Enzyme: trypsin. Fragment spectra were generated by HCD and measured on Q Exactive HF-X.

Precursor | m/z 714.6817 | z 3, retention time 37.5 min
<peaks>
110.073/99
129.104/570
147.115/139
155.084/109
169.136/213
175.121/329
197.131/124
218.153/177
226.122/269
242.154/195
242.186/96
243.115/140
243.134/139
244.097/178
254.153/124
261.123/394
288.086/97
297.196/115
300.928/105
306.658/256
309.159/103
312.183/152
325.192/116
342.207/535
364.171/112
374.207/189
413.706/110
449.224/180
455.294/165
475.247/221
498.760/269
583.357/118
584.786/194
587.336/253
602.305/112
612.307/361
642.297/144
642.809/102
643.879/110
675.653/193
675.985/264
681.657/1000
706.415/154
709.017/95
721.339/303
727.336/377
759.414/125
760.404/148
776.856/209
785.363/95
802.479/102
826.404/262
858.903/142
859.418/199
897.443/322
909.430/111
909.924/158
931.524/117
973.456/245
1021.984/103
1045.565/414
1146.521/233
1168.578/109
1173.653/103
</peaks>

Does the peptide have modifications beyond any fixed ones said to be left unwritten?
Yes (deamidation on N10).

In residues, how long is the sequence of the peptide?
20 residues in total.

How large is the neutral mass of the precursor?
Subtract 1.00728 from the m/z and multiply the result by 3: 2141.023 Da.

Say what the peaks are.
175.121 y1 | 312.183 y2 | 475.247 y3 | 612.307 y4 | 306.658 y4++ | 727.336 y5 | 364.171 y5++ | 826.404 y6 | 413.706 y6++ | 897.443 y7 | 449.224 y7++ | 498.760 y8++ | 584.786 y10++ | 642.297 y11++ | 721.339 y13++ | 785.363 y14++ | 858.903 y15++ | 909.430 y16++ | 973.456 y18++ | 1021.984 y19++ | 681.657 y19+++ | 197.131 b2 | 254.153 b3 | 325.192 b4 | 1146.521 b12 | 776.856 y14-NH3++ | 169.136 a2 | 297.196 a4 | 155.084 internal PG | 226.122 internal PGA | 288.086 internal N[+0.9840]GD | 602.305 internal PGATFQ | 110.073 imm H | 909.924 y16++ isotope

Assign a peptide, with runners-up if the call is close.
VPGATFQGTN[+0.9840]GDVAVDHYHR [firm, 98%]